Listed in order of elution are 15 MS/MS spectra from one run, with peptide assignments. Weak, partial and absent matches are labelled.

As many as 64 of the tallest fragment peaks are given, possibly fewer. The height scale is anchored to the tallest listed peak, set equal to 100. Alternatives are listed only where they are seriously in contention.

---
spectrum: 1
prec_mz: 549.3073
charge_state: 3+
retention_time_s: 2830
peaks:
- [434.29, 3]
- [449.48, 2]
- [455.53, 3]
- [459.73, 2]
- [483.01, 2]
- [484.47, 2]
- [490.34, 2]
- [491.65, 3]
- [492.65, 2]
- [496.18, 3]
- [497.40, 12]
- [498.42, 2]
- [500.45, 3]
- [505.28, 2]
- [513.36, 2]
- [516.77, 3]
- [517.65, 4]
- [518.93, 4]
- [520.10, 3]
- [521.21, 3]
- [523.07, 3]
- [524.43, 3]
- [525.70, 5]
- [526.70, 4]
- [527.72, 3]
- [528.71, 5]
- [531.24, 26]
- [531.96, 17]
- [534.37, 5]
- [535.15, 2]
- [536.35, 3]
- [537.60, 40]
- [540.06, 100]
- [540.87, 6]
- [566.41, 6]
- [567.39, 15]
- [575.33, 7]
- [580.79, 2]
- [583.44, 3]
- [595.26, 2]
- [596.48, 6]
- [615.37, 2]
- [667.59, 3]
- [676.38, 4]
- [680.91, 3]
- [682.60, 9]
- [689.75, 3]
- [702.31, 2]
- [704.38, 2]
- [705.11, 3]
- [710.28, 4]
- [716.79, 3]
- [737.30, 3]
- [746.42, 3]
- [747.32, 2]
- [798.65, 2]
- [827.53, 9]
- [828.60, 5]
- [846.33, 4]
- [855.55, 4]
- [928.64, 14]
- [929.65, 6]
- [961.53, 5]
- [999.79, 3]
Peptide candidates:
* K[Label:13C(6)15N(2)]TESIPTGNNVTQLK[Label:13C(6)15N(2)] (prob. 99%)
Fragment matches: y10^2+ 540.06; y10-H2O^2+ 531.24; b5 567.39; y4 497.40; y5 596.48; y4 isotope 498.42

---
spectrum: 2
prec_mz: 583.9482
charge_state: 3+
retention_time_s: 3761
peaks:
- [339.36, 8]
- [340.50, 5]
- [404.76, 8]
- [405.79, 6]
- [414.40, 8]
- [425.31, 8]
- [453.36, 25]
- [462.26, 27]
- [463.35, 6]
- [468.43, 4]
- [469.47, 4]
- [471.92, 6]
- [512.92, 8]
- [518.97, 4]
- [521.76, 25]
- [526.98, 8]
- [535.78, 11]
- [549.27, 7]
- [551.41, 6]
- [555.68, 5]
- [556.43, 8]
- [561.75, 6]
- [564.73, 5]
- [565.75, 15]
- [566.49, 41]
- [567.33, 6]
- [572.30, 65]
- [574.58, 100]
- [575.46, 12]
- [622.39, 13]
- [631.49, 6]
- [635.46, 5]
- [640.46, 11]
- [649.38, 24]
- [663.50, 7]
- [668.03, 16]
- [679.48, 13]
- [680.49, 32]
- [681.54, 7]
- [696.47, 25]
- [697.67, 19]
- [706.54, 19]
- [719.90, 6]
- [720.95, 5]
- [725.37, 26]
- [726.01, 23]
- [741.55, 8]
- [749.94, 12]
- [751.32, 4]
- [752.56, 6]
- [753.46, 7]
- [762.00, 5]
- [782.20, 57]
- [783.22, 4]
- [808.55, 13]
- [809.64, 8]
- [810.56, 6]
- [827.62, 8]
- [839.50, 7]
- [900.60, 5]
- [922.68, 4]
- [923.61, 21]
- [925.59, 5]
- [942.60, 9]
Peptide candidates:
* NIHDAAGEDFNINSPK[Label:13C(6)15N(2)] (prob. 99%)
Fragment matches: y5 566.49; y6 680.49; b9^2+ or b4-H2O 462.26; y4 453.36; b12^2+ 649.38; b9 923.61; b13^2+ 706.54; b8 808.55; b7 679.48; b6 622.39; b14^2+ 749.94; b10^2+ 535.78; b12-H2O^2+ 640.46; y8 942.60; b10-H2O^2+ 526.98; y7^2+ 414.40; b8^2+ 404.76; y3 339.36; y7 827.62; y6-NH3 663.50; y6 isotope 681.54; y8^2+ 471.92; b5 551.41; y5 isotope 567.33; y14^2+ 762.00

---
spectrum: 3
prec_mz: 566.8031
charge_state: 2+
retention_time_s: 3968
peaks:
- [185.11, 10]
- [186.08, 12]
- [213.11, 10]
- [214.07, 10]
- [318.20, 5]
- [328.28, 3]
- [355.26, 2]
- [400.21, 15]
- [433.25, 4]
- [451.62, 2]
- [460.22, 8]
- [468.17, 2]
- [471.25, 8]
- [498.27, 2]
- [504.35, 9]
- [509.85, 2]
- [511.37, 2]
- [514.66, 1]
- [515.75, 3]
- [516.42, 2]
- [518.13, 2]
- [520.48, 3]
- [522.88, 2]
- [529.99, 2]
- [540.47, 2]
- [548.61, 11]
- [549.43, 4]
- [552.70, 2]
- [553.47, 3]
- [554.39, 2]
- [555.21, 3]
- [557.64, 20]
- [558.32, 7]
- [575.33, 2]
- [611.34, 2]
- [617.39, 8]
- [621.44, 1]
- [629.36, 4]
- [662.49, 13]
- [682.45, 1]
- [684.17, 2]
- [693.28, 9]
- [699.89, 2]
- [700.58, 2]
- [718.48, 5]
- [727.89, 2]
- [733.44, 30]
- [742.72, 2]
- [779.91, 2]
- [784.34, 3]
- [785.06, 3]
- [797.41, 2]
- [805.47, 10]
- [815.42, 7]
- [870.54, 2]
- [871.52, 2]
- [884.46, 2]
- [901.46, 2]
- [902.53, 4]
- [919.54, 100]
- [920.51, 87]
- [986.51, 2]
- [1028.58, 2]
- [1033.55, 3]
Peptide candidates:
* VIDSTLADYK[Label:13C(6)15N(2)] (prob. 99%)
Fragment matches: y8 920.51; parent-H2O^2+ 557.64; b2 213.11; a2 185.11; y7 805.47; y4 504.35; y5 617.39; b8 815.42; y2 318.20; y6 718.48; y8-H2O 902.53; y3 433.25; b6 629.36; y9 1033.55; b3 328.28; b5-H2O 498.27; b6-H2O 611.34; b8-H2O 797.41

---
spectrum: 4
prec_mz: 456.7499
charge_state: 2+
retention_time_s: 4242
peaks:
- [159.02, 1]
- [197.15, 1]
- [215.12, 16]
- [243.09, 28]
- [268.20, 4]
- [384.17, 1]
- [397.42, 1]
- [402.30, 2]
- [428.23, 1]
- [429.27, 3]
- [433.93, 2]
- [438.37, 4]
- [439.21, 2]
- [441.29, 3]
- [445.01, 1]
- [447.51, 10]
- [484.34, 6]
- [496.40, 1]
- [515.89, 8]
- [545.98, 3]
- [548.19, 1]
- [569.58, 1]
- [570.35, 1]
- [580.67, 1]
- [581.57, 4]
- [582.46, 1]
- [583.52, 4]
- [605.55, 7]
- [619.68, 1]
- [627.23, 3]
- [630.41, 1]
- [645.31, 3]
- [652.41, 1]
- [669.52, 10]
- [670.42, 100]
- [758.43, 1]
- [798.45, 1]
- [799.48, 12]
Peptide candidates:
* IEWSEIK[Label:13C(6)15N(2)] (prob. 99%)
Fragment matches: y5 670.42; b2 243.09; a2 215.12; y6 799.48; parent-H2O^2+ 447.51; y4 484.34; y2 268.20; b5-H2O 627.23; b3 429.27; b5 645.31; b6 758.43

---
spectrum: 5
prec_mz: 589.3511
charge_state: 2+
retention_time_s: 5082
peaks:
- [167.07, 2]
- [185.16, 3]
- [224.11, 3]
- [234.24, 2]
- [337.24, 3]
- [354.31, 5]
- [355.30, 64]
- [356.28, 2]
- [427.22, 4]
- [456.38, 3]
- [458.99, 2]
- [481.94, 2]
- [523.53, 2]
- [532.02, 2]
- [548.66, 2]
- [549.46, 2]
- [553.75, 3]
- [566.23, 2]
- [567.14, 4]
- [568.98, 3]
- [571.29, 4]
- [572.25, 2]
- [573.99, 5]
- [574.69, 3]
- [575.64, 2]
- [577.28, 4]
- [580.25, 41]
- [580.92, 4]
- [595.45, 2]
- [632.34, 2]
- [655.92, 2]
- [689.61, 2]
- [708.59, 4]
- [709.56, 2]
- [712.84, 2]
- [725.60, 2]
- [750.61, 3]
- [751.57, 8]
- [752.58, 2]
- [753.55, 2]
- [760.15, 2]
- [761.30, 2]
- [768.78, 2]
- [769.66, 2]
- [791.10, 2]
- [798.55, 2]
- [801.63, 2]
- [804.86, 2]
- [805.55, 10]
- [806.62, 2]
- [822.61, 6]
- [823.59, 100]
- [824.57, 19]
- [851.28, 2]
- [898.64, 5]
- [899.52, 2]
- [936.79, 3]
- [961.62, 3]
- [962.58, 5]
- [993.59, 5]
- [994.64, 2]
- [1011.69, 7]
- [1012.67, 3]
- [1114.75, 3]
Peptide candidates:
* R[Label:13C(6)15N(4)]IFPAIDIGR[Label:13C(6)15N(4)] (prob. 99%)
Fragment matches: b7 823.59; y3 355.30; parent-H2O^2+ 580.25; b7 isotope 824.57; b7-H2O 805.55; y7 751.57; y9 1011.69; y8 898.64; b6 708.59; b3 427.22; y9 isotope 1012.67; b8 936.79; y1 185.16; y3-H2O 337.24; y7 isotope 752.58; y3 isotope 356.28; b5 595.45; y8 isotope 899.52; b6 isotope 709.56

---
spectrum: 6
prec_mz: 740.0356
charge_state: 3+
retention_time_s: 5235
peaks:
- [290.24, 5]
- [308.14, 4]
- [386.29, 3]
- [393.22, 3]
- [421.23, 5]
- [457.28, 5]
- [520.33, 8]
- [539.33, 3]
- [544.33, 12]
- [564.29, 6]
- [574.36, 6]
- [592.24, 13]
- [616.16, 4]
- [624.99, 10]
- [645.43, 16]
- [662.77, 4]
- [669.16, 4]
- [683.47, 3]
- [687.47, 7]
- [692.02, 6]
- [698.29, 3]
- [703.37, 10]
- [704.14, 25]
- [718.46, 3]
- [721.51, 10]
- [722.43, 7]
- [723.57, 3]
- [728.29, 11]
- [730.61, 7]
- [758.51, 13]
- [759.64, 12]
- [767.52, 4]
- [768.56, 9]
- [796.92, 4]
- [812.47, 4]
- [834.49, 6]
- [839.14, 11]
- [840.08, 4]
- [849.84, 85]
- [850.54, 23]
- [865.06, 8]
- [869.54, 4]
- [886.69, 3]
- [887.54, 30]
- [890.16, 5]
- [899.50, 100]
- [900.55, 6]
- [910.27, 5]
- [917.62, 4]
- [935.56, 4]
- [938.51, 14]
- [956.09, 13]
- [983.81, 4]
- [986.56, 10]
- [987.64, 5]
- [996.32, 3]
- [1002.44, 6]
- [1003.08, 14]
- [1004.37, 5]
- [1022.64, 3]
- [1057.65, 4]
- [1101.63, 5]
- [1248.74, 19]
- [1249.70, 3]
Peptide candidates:
* GSYIVYEPFVHPETDK[Label:13C(6)15N(2)]YR[Label:13C(6)15N(4)] (prob. 90%)
Fragment matches: y14^2+ 899.50; y13^2+ 849.84; y11^2+ 704.14; y15^2+ 956.09; y12^2+ 768.56; b5 520.33; b4 421.23; b3 308.14

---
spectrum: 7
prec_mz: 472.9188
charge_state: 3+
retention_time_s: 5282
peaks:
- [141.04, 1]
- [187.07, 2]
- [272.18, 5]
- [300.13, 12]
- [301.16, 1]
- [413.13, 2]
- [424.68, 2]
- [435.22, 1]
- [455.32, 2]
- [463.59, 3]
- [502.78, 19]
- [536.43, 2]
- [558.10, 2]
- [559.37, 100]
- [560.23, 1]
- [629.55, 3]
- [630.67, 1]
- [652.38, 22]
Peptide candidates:
* IWLGVWEHNPR[Label:13C(6)15N(4)] (prob. 90%)
Fragment matches: y9^2+ 559.37; y10^2+ 652.38; y8^2+ 502.78; b2 300.13; a2 272.18; b3 413.13

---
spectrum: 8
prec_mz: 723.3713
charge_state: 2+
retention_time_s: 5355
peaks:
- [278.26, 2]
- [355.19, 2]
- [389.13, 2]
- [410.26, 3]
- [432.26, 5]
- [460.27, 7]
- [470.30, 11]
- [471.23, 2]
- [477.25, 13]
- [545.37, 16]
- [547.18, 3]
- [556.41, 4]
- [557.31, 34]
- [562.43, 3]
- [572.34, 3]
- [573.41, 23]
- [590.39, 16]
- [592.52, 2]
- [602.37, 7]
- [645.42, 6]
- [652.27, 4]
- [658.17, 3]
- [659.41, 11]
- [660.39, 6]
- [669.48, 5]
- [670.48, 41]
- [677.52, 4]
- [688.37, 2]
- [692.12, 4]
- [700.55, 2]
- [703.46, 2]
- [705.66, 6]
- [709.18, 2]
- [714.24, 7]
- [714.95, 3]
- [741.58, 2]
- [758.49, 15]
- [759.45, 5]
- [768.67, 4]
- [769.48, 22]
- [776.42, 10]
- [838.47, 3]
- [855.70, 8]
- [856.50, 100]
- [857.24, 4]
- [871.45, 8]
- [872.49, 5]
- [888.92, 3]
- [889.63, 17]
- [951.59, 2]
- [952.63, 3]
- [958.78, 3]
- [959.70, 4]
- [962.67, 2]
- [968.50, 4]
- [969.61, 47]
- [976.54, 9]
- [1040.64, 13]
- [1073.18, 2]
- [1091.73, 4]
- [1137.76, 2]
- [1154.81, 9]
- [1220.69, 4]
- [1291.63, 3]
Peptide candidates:
* GAYNAISVLSDEAK[Label:13C(6)15N(2)] (prob. 99%)
Fragment matches: y8 856.50; y9 969.61; y6 670.48; y5 557.31; b6-NH3 573.41; y7 769.48; b9 889.63; b6 590.39; b8-H2O 758.49; y10 1040.64; b5 477.25; b7-H2O or y12^2+ 659.41; y4 470.30; b8 776.42; y11 1154.81; b10 976.54; b9-H2O 871.45; b5-NH3 460.27; b7 677.52; b11 1091.73; b12 1220.69; y8-H2O 838.47; a6 562.43; b13 1291.63; y9-NH3 952.63; b6-H2O 572.34; y9-H2O 951.59; b4-NH3 389.13; y3 355.19; y4 isotope 471.23

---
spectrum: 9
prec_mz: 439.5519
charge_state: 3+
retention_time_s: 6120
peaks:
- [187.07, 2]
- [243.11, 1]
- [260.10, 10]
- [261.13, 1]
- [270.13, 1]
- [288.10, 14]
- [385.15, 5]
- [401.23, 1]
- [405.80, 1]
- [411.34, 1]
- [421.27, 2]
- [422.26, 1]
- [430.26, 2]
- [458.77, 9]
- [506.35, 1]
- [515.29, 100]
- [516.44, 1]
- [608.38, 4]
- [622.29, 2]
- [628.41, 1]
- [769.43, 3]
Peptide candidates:
* TWLFFGDQHR[Label:13C(6)15N(4)] (prob. 99%)
Fragment matches: y8^2+ 515.29; b2 288.10; a2 260.10; y7^2+ 458.77; y6^2+ 385.15; y9^2+ 608.38; y6 769.43

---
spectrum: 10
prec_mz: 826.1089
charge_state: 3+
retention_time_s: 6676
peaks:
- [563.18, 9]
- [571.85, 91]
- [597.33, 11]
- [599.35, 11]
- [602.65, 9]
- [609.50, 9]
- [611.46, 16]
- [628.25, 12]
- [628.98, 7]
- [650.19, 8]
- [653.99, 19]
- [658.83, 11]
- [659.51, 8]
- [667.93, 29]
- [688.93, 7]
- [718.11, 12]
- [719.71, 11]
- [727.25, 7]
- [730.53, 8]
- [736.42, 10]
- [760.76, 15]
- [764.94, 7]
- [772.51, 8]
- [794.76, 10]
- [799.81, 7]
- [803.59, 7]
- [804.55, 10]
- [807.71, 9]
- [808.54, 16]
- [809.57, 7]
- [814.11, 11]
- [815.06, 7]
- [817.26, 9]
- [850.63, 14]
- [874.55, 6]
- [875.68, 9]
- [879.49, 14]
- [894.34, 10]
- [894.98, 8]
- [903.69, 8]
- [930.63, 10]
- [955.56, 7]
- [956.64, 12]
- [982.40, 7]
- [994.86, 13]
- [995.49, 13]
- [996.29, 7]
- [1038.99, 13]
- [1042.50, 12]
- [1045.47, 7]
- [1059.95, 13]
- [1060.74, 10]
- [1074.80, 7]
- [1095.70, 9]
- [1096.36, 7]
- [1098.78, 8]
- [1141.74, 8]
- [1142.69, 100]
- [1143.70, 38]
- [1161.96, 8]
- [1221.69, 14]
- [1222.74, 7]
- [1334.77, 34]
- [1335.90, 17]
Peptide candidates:
* K[Label:13C(6)15N(2)]SVYLQSPYFIPDNSYINAIK[Label:13C(6)15N(2)] (prob. 99%)
Fragment matches: y10 1142.69; y10^2+ 571.85; y10 isotope 1143.70; b11 1334.77; b11^2+ 667.93; b11 isotope 1335.90; b10^2+ 611.46; b10 1221.69; y11^2+ 628.25; b5 599.35; y8 930.63; y15^2+ 875.68; b20^2+ or y20-H2O^2+ 1161.96; y9 1045.47; b13-H2O^2+ 764.94; b9 1074.80; b10 isotope 1222.74; b15^2+ 874.55

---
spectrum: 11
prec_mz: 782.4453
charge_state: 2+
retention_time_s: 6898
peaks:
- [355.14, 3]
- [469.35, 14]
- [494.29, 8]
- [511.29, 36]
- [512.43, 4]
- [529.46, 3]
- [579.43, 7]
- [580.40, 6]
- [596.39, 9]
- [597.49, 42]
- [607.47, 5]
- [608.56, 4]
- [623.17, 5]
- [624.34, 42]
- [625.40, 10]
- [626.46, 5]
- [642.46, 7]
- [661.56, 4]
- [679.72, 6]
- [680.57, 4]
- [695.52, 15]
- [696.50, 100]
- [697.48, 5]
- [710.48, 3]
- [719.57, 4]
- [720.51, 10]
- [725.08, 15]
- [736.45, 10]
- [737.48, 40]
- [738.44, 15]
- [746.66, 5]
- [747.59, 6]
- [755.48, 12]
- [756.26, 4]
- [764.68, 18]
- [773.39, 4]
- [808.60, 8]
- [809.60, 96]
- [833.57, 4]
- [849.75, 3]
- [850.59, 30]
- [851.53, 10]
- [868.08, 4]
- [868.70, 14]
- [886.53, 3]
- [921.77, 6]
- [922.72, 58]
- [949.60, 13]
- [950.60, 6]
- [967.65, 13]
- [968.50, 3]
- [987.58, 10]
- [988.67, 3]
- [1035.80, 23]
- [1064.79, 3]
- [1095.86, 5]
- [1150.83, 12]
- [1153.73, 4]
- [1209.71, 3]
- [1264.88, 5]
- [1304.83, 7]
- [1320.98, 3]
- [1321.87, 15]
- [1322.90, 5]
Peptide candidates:
* EIGNDLLIVQNLSK[Label:13C(6)15N(2)] (prob. 99%)
Fragment matches: y6 696.50; y7 809.60; y8 922.72; b6-H2O 624.34; y5 597.49; b7-H2O 737.48; b5-H2O 511.29; b8-H2O 850.59; y9 1035.80; y12 1321.87; b8 868.70; y4 469.35; b9-H2O 949.60; b9 967.65; b7 755.48; y10 1150.83; y5-H2O 579.43; b6 642.46; y6 isotope 697.48; y11 1264.88; y12^2+ 661.56; b9 isotope 968.50; b5 529.46; b11 1209.71

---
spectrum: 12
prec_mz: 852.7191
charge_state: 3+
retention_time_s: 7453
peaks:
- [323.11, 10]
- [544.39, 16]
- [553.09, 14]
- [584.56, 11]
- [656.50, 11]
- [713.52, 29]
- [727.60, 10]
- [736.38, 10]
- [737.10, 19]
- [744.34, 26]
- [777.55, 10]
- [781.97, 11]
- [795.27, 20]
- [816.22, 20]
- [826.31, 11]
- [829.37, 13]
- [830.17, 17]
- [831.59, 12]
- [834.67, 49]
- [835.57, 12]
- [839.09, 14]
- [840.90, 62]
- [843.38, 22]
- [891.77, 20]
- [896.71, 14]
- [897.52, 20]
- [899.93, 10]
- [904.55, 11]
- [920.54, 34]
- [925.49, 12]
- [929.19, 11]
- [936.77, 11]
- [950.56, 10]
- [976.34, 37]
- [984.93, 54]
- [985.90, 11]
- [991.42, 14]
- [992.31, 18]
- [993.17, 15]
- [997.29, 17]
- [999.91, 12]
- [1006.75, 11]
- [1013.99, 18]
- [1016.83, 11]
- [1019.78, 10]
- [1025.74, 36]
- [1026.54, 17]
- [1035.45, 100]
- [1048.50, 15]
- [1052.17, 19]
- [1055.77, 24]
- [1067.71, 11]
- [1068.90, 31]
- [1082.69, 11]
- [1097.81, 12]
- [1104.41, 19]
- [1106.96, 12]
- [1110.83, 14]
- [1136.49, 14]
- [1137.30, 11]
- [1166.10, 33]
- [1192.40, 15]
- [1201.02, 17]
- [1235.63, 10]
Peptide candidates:
* QPNFTETGIFSVMWSEHC[Carbamidomethyl]SYK[Label:13C(6)15N(2)] (prob. 85%)
Fragment matches: y17^2+ 1035.45; y16^2+ 984.93; y15^2+ 920.54; y19^2+ 1166.10; y8 1104.41; b3-NH3 323.11; y9 1235.63

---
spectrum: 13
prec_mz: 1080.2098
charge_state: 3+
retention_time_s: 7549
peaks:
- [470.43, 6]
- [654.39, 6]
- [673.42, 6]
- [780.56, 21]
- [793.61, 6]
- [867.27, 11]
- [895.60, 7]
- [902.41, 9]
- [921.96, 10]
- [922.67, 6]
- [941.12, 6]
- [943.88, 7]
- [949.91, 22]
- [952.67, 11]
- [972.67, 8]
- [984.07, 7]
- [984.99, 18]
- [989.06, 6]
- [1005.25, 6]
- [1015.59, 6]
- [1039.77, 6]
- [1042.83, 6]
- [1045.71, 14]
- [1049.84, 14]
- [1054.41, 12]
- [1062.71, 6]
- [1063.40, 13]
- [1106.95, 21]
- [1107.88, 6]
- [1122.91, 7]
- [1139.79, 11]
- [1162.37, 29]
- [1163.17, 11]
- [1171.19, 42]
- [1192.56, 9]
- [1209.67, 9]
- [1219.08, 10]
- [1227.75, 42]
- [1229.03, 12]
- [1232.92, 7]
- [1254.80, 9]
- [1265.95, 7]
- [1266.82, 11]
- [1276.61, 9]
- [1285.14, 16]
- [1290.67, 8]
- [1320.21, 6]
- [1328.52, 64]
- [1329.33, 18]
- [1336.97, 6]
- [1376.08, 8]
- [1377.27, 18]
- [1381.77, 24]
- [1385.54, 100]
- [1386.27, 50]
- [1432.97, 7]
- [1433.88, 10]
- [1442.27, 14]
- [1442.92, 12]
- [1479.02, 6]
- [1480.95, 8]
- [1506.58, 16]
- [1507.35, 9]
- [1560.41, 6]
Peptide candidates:
* LNEINSDIQNMYAENQGLLETDK[Label:13C(6)15N(2)]TIIDK[Label:13C(6)15N(2)] (prob. 60%)
* INEINSDIQNMYAENQGLLETDK[Label:13C(6)15N(2)]TIIDK[Label:13C(6)15N(2)] (prob. 25%)
I/L variants: identical fragment masses.
Fragment matches for the first candidate: y24^2+ 1385.54; y23^2+ 1328.52; y19^2+ 1106.95; b13 or y26^2+ 1506.58; y22^2+ 1285.14; y18^2+ 1049.84; y15^2+ 867.27; y16^2+ 902.41; y17^2+ 984.07; y27^3+ 1042.83; y14-H2O^2+ 793.61; b6-NH3 654.39; b4 470.43; b18-H2O^2+ 1015.59

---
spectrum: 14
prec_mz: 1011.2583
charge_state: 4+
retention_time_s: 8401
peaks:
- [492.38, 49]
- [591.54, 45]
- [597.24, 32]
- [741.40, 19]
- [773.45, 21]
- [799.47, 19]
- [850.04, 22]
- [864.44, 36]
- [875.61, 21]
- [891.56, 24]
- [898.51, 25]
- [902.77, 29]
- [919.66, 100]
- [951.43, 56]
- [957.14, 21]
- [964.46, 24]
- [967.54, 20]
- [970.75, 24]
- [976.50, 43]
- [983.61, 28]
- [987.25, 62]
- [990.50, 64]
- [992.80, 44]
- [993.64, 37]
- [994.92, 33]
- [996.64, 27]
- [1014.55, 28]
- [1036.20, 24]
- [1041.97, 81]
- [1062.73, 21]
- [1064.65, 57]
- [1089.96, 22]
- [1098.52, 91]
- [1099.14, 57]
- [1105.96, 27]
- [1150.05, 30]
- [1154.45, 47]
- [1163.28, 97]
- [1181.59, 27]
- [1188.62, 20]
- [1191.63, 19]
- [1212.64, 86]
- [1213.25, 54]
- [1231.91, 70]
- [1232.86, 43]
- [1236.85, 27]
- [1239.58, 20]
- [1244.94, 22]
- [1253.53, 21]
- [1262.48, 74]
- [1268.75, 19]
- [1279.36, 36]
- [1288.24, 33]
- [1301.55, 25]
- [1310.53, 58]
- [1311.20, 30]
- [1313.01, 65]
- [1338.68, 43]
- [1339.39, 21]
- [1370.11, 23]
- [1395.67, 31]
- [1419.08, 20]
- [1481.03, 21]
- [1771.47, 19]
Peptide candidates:
* LSTNEQFQTLITSGHSEFNLSGLDPDQYPLLPQVSR[Label:13C(6)15N(4)] (prob. 25%)
Fragment matches: y8 919.66; b24^2+ or y35^3+ 1310.53; y20^2+ 1150.05; b24-H2O^2+ 1301.55; b27^2+ 1481.03

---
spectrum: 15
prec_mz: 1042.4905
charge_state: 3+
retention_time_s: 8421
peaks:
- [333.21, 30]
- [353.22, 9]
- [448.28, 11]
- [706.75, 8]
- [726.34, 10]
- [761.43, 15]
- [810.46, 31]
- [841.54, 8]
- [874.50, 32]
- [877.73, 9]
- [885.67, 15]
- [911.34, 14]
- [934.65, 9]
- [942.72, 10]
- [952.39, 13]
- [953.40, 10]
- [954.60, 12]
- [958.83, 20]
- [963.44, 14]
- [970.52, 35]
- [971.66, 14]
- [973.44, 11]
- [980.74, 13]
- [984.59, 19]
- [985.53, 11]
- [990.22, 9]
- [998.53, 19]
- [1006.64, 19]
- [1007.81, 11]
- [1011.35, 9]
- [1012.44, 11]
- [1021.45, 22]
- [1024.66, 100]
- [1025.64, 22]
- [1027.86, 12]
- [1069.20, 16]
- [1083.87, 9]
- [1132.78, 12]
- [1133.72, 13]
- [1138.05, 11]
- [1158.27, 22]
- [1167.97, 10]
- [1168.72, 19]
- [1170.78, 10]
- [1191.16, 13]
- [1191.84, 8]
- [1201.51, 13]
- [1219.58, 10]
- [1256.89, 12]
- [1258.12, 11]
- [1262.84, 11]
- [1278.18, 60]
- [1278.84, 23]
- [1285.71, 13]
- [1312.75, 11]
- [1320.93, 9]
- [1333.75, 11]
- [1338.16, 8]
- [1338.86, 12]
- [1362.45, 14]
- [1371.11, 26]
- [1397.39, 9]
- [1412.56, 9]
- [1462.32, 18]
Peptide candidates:
* K[Label:13C(6)15N(2)]VETSTLGEESENDFIGLFSDMDLSSTR[Label:13C(6)15N(4)] (prob. 90%)
Fragment matches: y23-H2O^2+ 1278.18; y9 1021.45; b27-H2O^2+ 1462.32; b24^2+ 1333.75; b4-H2O 448.28; b22^2+ 1219.58; y13^2+ 726.34; b13 1412.56; b13^2+ 706.75

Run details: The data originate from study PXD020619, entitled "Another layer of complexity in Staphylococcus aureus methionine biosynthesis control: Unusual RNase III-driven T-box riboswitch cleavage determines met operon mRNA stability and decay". Organism: Staphylococcus aureus subsp. aureus str. Newman. Digestion: trypsin. Dissociation method: CID. Fragment tolerance: 0.5 m/z.